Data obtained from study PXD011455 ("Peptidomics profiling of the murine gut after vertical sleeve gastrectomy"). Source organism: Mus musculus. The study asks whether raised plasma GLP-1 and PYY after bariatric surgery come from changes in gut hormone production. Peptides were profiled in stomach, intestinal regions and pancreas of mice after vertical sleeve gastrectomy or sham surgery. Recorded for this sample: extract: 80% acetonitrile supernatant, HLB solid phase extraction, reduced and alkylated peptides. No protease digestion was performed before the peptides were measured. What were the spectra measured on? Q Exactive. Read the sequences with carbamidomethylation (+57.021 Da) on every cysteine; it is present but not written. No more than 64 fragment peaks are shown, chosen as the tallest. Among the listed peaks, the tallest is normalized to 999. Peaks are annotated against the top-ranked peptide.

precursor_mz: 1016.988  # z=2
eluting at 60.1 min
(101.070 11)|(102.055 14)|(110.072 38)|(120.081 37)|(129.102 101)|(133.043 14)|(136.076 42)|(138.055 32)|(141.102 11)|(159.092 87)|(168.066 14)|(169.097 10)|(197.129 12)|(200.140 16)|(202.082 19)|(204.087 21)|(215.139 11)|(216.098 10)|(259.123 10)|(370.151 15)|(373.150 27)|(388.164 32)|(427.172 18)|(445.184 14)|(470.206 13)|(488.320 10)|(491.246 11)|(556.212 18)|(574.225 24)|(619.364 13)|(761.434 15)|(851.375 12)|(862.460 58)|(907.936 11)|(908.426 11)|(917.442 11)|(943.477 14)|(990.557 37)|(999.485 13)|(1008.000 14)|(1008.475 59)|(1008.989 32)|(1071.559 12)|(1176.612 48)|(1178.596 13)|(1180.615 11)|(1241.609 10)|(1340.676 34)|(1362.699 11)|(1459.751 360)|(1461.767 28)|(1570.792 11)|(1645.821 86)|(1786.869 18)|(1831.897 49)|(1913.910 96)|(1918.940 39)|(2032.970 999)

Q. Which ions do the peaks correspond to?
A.
488.320,y4
619.364,y5 +M
862.460,y7 +GW
990.557,y8 +K
1176.612,y10 +GE
1362.699,y11 +W
1459.751,y12 +P
1645.821,y14 +GE
1831.897,y15 +W
1918.940,y16 +S
202.082,b2 +NS
388.164,b3 +W
445.184,b4 +G
574.225,b5 +E
851.375,b14++
907.936,b15++ +I
1913.910,b16 +V
102.055,y1-H2O
1570.792,y13-H2O
370.151,b3-H2O
427.172,b4-H2O
556.212,b5-H2O
1008.475,p-NH3++
2032.970,p
373.150,WGE internal
470.206,WGEP internal
159.092,Imm-W

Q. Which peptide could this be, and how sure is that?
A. NSWGEPWGEKGWMRIVT 99%

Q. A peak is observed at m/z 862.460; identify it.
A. The ion at m/z 862.460 is y7, corresponding to the last 7 residues (GWMRIVT), charge 1+.

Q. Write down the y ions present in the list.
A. y4, y5, y7, y8, y10, y11, y12, y14, y15 and y16.